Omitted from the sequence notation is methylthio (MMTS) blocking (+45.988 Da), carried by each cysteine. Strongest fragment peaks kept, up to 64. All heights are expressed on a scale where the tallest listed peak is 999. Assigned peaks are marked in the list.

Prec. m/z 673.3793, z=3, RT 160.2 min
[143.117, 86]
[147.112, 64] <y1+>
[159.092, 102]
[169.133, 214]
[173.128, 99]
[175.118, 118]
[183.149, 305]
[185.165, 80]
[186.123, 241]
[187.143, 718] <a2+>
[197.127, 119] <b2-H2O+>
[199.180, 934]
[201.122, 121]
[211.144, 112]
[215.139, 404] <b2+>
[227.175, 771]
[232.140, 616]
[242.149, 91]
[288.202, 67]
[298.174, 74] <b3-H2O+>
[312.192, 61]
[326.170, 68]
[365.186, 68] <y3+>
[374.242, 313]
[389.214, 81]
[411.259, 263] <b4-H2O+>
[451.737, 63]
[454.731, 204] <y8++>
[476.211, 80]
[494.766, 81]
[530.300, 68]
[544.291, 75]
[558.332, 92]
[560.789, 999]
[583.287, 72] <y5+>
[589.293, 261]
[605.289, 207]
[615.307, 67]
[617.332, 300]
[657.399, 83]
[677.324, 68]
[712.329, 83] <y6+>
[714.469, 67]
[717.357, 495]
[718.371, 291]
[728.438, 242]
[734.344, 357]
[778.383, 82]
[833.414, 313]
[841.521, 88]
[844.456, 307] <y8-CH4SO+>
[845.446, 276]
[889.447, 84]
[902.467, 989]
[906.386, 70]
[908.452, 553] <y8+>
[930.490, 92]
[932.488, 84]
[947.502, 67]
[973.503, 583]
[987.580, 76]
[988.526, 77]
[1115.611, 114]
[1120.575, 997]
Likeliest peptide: TITILPITSGLPVEAFAM[Oxidation]K
Chance of being right: 0.90
Elemental formula: C93H156N20O27S | Matched intensity: 19% | Bonds covered: 6 of 18 | Species: Saccharomyces cerevisiae | Measured neutral mass: 2017.116 Da | Stretches of unproven order: T1-I2, T3-L11, P12-V13, A15-F16, A17-M18

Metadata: This sample is of Saccharomyces cerevisiae origin. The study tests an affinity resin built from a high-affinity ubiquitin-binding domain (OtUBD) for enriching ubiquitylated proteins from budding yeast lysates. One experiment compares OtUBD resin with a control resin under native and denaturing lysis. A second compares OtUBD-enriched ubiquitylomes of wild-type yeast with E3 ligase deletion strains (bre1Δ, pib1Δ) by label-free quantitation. The peptides result from digestion with trypsin. Measured on Q Exactive.